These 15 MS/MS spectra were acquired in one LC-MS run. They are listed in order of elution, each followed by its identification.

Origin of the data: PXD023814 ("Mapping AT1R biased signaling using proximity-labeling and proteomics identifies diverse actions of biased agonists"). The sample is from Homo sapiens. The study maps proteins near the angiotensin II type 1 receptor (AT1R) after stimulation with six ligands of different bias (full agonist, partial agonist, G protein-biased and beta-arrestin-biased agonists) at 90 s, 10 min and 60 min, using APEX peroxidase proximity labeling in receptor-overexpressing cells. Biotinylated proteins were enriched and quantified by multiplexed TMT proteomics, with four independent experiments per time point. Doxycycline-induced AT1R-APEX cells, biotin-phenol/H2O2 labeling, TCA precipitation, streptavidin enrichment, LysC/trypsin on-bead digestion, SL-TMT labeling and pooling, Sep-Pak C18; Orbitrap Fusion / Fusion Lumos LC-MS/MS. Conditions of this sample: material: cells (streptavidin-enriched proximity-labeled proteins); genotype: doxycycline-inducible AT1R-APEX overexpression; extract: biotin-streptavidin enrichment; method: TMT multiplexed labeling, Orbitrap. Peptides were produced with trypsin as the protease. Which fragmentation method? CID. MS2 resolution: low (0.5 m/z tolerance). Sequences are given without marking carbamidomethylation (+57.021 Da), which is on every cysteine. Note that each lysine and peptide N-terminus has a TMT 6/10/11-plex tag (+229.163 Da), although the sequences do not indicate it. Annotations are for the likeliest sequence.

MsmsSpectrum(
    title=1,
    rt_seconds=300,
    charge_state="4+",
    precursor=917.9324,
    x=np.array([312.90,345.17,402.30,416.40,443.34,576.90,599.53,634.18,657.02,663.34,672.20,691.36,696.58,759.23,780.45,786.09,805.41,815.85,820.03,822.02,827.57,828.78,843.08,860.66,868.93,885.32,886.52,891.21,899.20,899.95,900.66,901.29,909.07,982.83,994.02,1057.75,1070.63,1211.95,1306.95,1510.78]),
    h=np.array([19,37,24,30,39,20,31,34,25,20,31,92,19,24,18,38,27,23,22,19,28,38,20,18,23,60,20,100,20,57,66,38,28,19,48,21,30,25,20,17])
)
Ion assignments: y5 at 634.18, y6 +G at 691.36, y7 +H at 828.78, y8 +G at 885.32, y8^2+ at 443.34, y10 +GD at 1057.75, y16 at 1510.78, b1 +D at 345.17, b2 +G at 402.30, b6 at 759.23, b14^2+ at 663.34, b16^2+ +QR at 805.41, b29^2+ at 1306.95, y27^3+ or b27^3+ at 820.03, y8 isotope at 886.52
Top candidate: DGQGTAGGHGSGGGQRPGGGHGSGGGQGPGDGHGSGGGK (fairly confident)
Modified residues: only the fixed ones; Formula: C139[13C]8H228N54[15N]2O55; Mass error: +0.8 ppm; Share of listed intensity explained: 38%; Protein's organism: Homo sapiens; Order not shown by the fragments: Q3-A6, G7-G14, Q15-R16, P17-S23, G24-P29, G30-D31, S35-K39

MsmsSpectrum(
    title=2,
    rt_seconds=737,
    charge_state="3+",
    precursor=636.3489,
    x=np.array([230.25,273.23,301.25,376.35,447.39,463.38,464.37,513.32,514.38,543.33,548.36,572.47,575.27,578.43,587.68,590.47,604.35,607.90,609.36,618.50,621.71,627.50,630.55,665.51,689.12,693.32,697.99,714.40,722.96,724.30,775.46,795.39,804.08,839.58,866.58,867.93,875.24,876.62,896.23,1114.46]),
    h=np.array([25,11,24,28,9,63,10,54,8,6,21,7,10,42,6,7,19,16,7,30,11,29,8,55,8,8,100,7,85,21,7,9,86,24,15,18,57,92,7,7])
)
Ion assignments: y1 +K at 376.35, y2 +S at 463.38, y3 +D at 578.43, y4 +D at 693.32, y6^2+ +KE at 590.47, y8^2+ +TN at 697.99, y10^2+ +PD at 804.08, b1 +A at 301.25, b3 +PD at 513.32, b6^2+ +TNK at 543.33, b7^2+ +E at 607.90, b8^2+ +D at 665.51, b9^2+ +D at 722.96, y8-18^2+ at 689.12, a1 at 273.23, prec-18^3+ at 630.55, y2 isotope at 464.37, b3 isotope at 514.38
Top candidate: APDTNKEDDSK (confident)
Modified residues: only the fixed ones; Formula: C72[13C]12H138N17[15N]3O29; Mass error: -0.2 ppm; Share of listed intensity explained: 59%; Protein's organism: Homo sapiens; Order not shown by the fragments: P2-D3, T4-N5

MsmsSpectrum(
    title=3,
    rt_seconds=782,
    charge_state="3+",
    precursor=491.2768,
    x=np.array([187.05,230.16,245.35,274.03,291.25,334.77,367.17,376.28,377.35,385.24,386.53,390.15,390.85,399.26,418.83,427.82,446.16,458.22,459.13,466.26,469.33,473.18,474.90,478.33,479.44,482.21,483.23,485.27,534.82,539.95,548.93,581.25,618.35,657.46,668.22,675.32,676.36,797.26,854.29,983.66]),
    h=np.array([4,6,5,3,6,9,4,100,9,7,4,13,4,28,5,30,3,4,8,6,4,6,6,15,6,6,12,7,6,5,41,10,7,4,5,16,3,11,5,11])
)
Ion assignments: y1 +K at 376.28, y3 +EI at 618.35, y4 +G at 675.32, y6^2+ +SE at 446.16, b1 +H at 367.17, b2 +V at 466.26, b3 +D at 581.25, b3^2+ at 291.25, b4 +S at 668.22, b4^2+ at 334.77, b5 +E at 797.26, b5^2+ at 399.26, b6 +G at 854.29, b6^2+ at 427.82, b8^2+ +EI at 548.93, b5-18^2+ at 390.15, b7-18^2+ at 483.23, y1 isotope at 377.35, y4 isotope at 676.36
Top candidate: HVDSEGEIK (confident)
Modified residues: only the fixed ones; Formula: C58[13C]8H108N14[15N]2O21; Mass error: +0.1 ppm; Share of listed intensity explained: 72%; Protein's organism: Homo sapiens; Order not shown by the fragments: E7-I8

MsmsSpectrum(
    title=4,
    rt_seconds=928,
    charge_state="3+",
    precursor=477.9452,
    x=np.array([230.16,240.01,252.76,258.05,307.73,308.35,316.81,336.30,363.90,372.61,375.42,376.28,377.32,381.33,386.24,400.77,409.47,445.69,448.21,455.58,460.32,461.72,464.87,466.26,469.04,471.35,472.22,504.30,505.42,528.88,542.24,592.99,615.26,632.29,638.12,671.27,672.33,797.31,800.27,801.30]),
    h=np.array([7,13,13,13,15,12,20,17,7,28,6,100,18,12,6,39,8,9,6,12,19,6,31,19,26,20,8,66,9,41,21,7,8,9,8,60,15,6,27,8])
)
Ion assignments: y1 +K at 376.28, y2 +Q at 504.30, y2^2+ at 252.76, y3 +Q at 632.29, y3^2+ at 316.81, y4^2+ +E at 381.33, y5^2+ +E at 445.69, b2 +LQ at 471.35, b3 +A at 542.24, b4 +E at 671.27, b4^2+ at 336.30, b5 +E at 800.27, b5^2+ at 400.77, b6^2+ +Q at 464.87, b7^2+ +Q at 528.88, y3-17 at 615.26, y1 isotope at 377.32, b2 isotope at 472.22, y2 isotope at 505.42, b4 isotope at 672.33, b5 isotope at 801.30
Top candidate: LQAEEQQK (confident)
Modified residues: only the fixed ones; Formula: C56[13C]8H108N14[15N]2O20; Mass error: +0.2 ppm; Share of listed intensity explained: 71%; Protein's organism: Homo sapiens; Order not shown by the fragments: L1-Q2

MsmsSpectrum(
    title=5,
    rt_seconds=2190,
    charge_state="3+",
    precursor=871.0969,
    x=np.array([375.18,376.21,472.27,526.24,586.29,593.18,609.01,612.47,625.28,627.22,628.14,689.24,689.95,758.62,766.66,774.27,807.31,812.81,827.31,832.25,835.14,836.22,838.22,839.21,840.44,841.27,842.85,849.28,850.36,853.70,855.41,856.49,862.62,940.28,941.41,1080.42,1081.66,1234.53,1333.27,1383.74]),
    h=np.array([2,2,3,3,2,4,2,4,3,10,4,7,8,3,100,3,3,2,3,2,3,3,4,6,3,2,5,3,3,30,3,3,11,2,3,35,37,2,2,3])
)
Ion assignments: y3 +AER at 375.18, y5 +HL at 625.28, y8 +GEE at 940.28, y12^2+ at 689.24, y14^2+ +PG at 766.66, b4 at 526.24, b5 +T at 627.22, b10 at 1080.42, b12 +PG at 1234.53, b16-18^2+ at 827.31, b5 isotope at 628.14
Top candidate: GPAATPGSPDPGPGPWGEEHLAER (fairly confident)
Modified residues: only the fixed ones; Formula: C112[13C]4H172N31[15N]O37; Mass error: +0.9 ppm; Share of listed intensity explained: 51%; Protein's organism: Homo sapiens; Order not shown by the fragments: G1-A4, P6-D10, P11-G12, P13-W16, G17-E19, H20-L21, A22-R24

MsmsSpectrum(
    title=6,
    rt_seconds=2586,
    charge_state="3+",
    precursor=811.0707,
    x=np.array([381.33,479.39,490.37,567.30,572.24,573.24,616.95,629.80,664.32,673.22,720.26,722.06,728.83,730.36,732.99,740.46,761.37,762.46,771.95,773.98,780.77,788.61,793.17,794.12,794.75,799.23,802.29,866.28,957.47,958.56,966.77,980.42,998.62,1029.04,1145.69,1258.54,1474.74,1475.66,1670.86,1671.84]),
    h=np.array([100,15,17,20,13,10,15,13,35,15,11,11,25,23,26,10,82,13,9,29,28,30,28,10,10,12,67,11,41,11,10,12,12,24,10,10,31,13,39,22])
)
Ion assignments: y5 at 567.30, y6 +P at 664.32, y7 +P at 761.37, y7^2+ at 381.33, y9 +PV at 957.47, y9^2+ at 479.39, b6 at 866.28, b7 +N at 980.42, b8^2+ +Y at 572.24, b9 +D at 1258.54, b9^2+ at 629.80, b10^2+ +S at 673.22, b11 +E at 1474.74, b13 +PV at 1670.86, b11-18^2+ at 728.83, y7 isotope at 762.46, y9 isotope at 958.56, b11 isotope at 1475.66, b13 isotope at 1671.84
Top candidate: GYTSDLNYDSEPVPPPPTPR (fairly confident)
Modified residues: only the fixed ones; Formula: C106[13C]4H164N25[15N]O36; Mass error: -0.1 ppm; Share of listed intensity explained: 56%; Protein's organism: Homo sapiens; Order not shown by the fragments: G1-L6, P12-V13, P16-R20

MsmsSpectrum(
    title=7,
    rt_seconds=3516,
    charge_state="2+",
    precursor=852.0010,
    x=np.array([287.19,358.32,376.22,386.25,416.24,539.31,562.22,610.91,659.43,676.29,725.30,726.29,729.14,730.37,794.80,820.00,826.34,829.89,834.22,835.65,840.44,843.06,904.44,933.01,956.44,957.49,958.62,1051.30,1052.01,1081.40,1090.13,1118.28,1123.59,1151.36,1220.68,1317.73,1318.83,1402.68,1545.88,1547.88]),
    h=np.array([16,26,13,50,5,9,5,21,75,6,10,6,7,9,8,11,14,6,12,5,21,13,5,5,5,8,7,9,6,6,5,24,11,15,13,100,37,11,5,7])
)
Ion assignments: y1 +K at 376.22, y2 +Y at 539.31, y3 +W at 725.30, y4 +T at 826.34, y7 +PSI at 1123.59, y8 +P at 1220.68, y8^2+ at 610.91, y9 +P at 1317.73, b1 +G at 287.19, b2 +V at 386.25, a2 or y1-18 at 358.32, y9^2+ or b5-18 at 659.43, prec-18^2+ at 843.06, y9 isotope at 1318.83
Top candidate: GVPPPSITWYK (confident)
Modified residues: only the fixed ones; Formula: C77[13C]8H129N15[15N]2O19; Mass error: +0.9 ppm; Share of listed intensity explained: 65%; Protein's organism: Homo sapiens; Order not shown by the fragments: P5-I7

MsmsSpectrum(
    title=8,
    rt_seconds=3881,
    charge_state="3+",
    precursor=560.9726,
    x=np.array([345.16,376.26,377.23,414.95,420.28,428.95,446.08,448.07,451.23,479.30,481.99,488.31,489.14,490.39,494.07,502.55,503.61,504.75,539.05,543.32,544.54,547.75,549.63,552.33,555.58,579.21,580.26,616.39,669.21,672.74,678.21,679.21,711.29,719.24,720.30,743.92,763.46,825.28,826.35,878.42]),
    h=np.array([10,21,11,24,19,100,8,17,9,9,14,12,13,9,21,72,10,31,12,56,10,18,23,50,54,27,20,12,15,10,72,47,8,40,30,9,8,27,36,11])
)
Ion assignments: y3 +LYR at 451.23, y4 +Q at 579.21, y5 +V at 678.21, y6 +F at 825.28, y7^2+ +H at 481.99, y8^2+ +N at 539.05, y10^2+ +IF at 669.21, y10^3+ at 446.08, b1 +D at 345.16, b4 +IFN at 719.24, b5^2+ +H at 428.95, b6^2+ +F at 502.55, b9^2+ +VQL at 672.74
Top candidate: DIFNHFVQLYR (confident)
Modified residues: only the fixed ones; Formula: C77[13C]4H118N19[15N]O19; Mass error: -1.6 ppm; Share of listed intensity explained: 41%; Protein's organism: Homo sapiens; Order not shown by the fragments: I2-F3, Y10-R11

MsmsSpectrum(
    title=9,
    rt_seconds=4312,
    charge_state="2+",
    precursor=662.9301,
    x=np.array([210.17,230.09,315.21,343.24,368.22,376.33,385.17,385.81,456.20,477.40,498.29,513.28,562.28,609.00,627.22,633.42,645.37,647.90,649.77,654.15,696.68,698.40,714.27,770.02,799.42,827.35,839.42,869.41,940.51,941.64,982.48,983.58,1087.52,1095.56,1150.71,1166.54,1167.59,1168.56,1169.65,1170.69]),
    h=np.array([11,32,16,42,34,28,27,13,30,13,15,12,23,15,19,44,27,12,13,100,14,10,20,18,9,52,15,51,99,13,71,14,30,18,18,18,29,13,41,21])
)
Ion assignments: y3 +PIR at 385.17, y4 +L at 498.29, y6 +SL at 698.40, y8 +GN at 869.41, y9 +L at 982.48, b1 +L at 343.24, b2 +L at 456.20, b3 +G at 513.28, b4 +N at 627.22, b5 +S at 714.27, b6 +L at 827.35, b7 +L at 940.51, b9 +PI at 1150.71, a1 at 315.21, a6 at 799.42, prec-18^2+ at 654.15, b7 isotope at 941.64, y9 isotope at 983.58
Top candidate: LLGNSLLPIR (confident)
Modified residues: only the fixed ones; Formula: C58[13C]4H110N15[15N]O15; Mass error: +1.2 ppm; Share of listed intensity explained: 56%; Protein's organism: Homo sapiens; Order not shown by the fragments: P8-I9

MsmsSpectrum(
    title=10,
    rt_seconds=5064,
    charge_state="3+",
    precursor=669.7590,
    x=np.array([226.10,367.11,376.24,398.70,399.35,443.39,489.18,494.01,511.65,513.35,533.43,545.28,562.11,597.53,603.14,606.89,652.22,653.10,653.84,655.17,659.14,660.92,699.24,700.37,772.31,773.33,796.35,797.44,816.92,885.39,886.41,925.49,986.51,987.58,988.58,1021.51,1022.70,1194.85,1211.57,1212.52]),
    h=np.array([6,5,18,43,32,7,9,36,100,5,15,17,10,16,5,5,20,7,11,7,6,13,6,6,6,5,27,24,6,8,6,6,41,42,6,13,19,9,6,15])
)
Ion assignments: y1 +K at 376.24, y2 +L at 489.18, y4 +PL at 699.24, y5 +P at 796.35, y5^2+ at 398.70, y7 +PQ at 1021.51, y7^2+ at 511.65, y8^2+ +T at 562.11, b4 at 659.14, b5 +L at 772.31, b6 +L at 885.39, b7 +T at 986.51, b7^2+ at 494.01, b9 +PQ at 1211.57, b8-18^2+ at 533.43, b6 isotope at 886.41
Top candidate: TLQSLLTPQPPLLK (confident)
Modified residues: only the fixed ones; Formula: C88[13C]8H165N19[15N]2O24; Mass error: +0.3 ppm; Share of listed intensity explained: 54%; Protein's organism: Homo sapiens; Order not shown by the fragments: T1-S4, P8-Q9, P11-L12

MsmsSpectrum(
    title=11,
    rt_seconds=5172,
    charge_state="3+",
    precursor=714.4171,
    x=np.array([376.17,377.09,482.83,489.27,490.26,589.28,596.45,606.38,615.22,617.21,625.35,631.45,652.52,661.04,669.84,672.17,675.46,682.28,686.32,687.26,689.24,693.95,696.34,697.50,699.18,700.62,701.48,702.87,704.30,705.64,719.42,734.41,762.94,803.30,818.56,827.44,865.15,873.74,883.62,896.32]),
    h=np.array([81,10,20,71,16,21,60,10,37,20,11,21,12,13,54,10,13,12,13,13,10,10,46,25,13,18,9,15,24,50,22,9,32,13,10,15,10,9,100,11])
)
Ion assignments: y1 +K at 376.17, y2 +L at 489.27, y3 +Q at 617.21, y4 +S at 704.30, y5 +V at 803.30, y8^2+ +QVF at 589.28, b8^2+ at 482.83, b10^2+ +QV at 596.45, b11^2+ +F at 669.84, b12^2+ +V at 719.42, b13^2+ +S at 762.94, b15^2+ +QL at 883.62, y4-18 at 686.32, y4-17 at 687.26, y1 isotope at 377.09, y2 isotope at 490.26
Top candidate: GYTTAAAVQVFVSQLK (confident)
Modified residues: only the fixed ones; Formula: C93[13C]8H163N21[15N]2O27; Mass error: -0.1 ppm; Share of listed intensity explained: 59%; Protein's organism: Homo sapiens; Order not shown by the fragments: G1-V8, Q9-V10

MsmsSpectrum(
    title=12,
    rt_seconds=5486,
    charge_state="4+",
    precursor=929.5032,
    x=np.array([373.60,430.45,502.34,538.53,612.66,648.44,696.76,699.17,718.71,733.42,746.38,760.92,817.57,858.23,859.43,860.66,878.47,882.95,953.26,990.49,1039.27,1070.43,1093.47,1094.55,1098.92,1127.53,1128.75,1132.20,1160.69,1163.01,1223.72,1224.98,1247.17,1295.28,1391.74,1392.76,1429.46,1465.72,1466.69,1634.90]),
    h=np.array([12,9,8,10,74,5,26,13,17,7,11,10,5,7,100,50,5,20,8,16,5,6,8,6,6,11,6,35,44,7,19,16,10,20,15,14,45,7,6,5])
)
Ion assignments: y11 at 1223.72, y13 +PA at 1391.74, y13^2+ at 696.76, y14^2+ +Q at 760.92, y16^2+ +PF at 882.95, y18^2+ +TN at 990.49, b3 +ASN at 502.34, b5 +PF at 746.38, b5^2+ at 373.60, b6 +L at 859.43, b6^2+ at 430.45, b9 +PGG at 1070.43, b10 +G at 1127.53, b25^2+ at 1295.28, y11^2+ or b11^2+ at 612.66, y13 isotope at 1392.76
Top candidate: ASNPFLPGGGPATGPSVTNPFQPAPPATLTLNQLR (fairly confident)
Modified residues: only the fixed ones; Formula: C165[13C]4H265N44[15N]O49; Mass error: +2.8 ppm; Share of listed intensity explained: 53%; Protein's organism: Homo sapiens; Order not shown by the fragments: A1-N3, P4-F5, P7-G9, P11-V17, T18-N19, P20-F21, P23-A24, P26-R35

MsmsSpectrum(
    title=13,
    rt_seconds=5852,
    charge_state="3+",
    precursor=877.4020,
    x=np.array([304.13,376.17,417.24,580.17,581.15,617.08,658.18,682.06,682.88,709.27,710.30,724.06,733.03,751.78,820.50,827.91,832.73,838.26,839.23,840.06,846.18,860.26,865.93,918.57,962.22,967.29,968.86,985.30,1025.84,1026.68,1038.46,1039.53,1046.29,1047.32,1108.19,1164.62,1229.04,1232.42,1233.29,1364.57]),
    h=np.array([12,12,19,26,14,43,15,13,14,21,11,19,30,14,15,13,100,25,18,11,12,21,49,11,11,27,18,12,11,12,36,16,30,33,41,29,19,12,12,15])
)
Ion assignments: y2 +ER at 304.13, y3 +L at 417.24, y4 +Y at 580.17, y5 +E at 709.27, y6 +E at 838.26, y7 +E at 967.29, y8 +A at 1038.46, b4 at 658.18, b7 +MQE at 1046.29, b8 +W at 1232.42, b9^2+ +M at 682.06, b10^2+ +T at 733.03, b12^2+ +QA at 832.73, b15^2+ +EEE at 1025.84, b18^2+ +YLE at 1229.04, y5 isotope at 710.30, y8 isotope at 1039.53
Top candidate: DLAEMQEWMTQAEEEYLER (confident)
Modified residues: only the fixed ones; Formula: C110[13C]4H173N26[15N]O40S2; Mass error: -1.4 ppm; Share of listed intensity explained: 49%; Protein's organism: Homo sapiens; Order not shown by the fragments: D1-E4, M5-E7

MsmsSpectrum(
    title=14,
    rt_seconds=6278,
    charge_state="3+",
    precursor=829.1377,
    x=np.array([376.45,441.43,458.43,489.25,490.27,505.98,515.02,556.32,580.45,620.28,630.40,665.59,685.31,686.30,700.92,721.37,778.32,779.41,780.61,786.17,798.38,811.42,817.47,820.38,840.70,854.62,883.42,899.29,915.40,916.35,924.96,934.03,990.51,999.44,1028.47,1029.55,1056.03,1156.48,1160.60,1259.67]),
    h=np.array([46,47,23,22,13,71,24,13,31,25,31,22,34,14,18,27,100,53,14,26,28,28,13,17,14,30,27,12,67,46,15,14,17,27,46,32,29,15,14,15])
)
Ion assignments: y2 +IK at 489.25, y3 +M at 620.28, y4 +T at 721.37, y5 +G at 778.32, y6 +H at 915.40, y6^2+ at 458.43, y8 +QL at 1156.48, b4 at 556.32, b5 +E at 685.31, b6 +I at 798.38, b9^2+ +TEM at 580.45, b11^2+ +VA at 665.59, b13^2+ +QL at 786.17, b14^2+ +H at 854.62, b15^2+ +G at 883.42, b17^2+ +TM at 999.44, b18^2+ +I at 1056.03, b16-17^2+ or b16-18^2+ at 924.96, b17-17^2+ or b17-18^2+ at 990.51, y7 or b8 at 1028.47, b5 isotope at 686.30, y5 isotope at 779.41, y6 isotope at 916.35
Top candidate: AALAEITEMVAQLHGTMIK (confident)
Modified residues: only the fixed ones; Formula: C104[13C]8H191N25[15N]2O31S2; Mass error: +2.5 ppm; Share of listed intensity explained: 64%; Protein's organism: Homo sapiens; Order not shown by the fragments: A1-A4, T7-M9, V10-A11, Q12-L13

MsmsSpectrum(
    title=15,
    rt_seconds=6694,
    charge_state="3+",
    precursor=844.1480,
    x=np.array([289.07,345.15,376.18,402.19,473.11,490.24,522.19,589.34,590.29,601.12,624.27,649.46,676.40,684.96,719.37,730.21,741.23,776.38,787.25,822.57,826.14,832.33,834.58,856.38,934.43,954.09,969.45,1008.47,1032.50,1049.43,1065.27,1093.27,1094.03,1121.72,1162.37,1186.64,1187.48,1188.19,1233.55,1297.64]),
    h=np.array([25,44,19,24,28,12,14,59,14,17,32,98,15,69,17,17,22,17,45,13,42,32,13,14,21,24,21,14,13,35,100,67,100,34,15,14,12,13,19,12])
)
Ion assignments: y2 +NR at 289.07, y3 +L at 402.19, y4 +A at 473.11, y5 +Q at 601.12, y6 +E at 730.21, y7 +G at 787.25, y8 +F at 934.43, y9 +D at 1049.43, y10 +I at 1162.37, y11 +A at 1233.55, b2 +FL at 490.24, b3 +V at 589.34, b6 +PLG at 856.38, b7 +I at 969.45, b10 +TNI at 1297.64, b10^2+ at 649.46, b11^2+ +A at 684.96, b12^2+ +I at 741.23, b18^2+ at 1065.27, b19^2+ +L at 1121.72, b3 isotope at 590.29
Top candidate: FLVPLGITNIAIDFGEQALNR (confident)
Modified residues: only the fixed ones; Formula: C114[13C]4H189N28[15N]O32; Mass error: +2.5 ppm; Share of listed intensity explained: 58%; Protein's organism: Homo sapiens; Order not shown by the fragments: F1-L2, P4-G6, T8-I10, N20-R21